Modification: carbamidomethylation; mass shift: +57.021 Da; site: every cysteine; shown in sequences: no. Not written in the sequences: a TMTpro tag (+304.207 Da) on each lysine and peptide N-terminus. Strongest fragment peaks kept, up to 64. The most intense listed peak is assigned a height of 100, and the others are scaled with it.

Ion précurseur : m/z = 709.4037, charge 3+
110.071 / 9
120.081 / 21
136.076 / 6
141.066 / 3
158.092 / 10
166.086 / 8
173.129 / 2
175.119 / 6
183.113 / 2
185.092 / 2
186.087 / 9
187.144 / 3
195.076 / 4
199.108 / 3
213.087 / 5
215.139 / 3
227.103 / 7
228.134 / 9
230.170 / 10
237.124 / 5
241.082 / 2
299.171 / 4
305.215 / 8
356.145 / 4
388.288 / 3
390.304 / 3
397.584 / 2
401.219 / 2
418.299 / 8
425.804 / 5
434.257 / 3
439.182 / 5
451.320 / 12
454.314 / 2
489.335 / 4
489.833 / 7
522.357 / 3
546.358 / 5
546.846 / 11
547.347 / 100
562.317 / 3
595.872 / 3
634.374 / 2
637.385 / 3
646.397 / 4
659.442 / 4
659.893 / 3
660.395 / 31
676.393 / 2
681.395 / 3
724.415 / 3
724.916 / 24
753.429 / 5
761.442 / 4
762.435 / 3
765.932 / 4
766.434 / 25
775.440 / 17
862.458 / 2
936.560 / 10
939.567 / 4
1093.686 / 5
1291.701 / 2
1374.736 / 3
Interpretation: LKGADPEETILNAF
Match probability: 0.99
Other possibilities: -
Modifications: only the fixed ones; Mass error: -1.1 ppm; Explained intensity: 68%; Bonds covered: 11 of 13; From protein: Myosin regulatory light chain 2, ventricular/cardiac muscle isoform (MYL2, P10916); Neutral mass: 2125.189 Da; Peptide ends: one end was not made by the enzyme
Matched peaks: 120.081 imm. F, 158.092 NA-CO internal, 166.086 y1, 185.092 DP-CO internal, 186.087 NA internal, 187.144 TI-CO internal, 199.108 PE-CO internal, 213.087 DP internal, 215.139 TI internal, 227.103 PE internal, 228.134 LN internal, 237.124 y2, 299.171 LNA internal, 305.215 intact tag, 356.145 PEE internal, 390.304 a1, 418.299 b1, 425.804 b2 2+, 454.314 b3 2+, 489.833 b4 2+, 547.347 b5 2+, 595.872 b6 2+, 660.395 b7 2+, 676.393 KGAD internal, 724.916 b8 2+, 766.434 b9-H2O 2+, 775.440 b9 2+, 1093.686 b5

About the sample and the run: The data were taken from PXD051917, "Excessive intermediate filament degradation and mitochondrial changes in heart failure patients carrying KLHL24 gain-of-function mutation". Sampled organism(s): Homo sapiens. The peptides result from digestion with trypsin. The peptide ions were fragmented by HCD; the mass spectrometer was Orbitrap Exploris 480.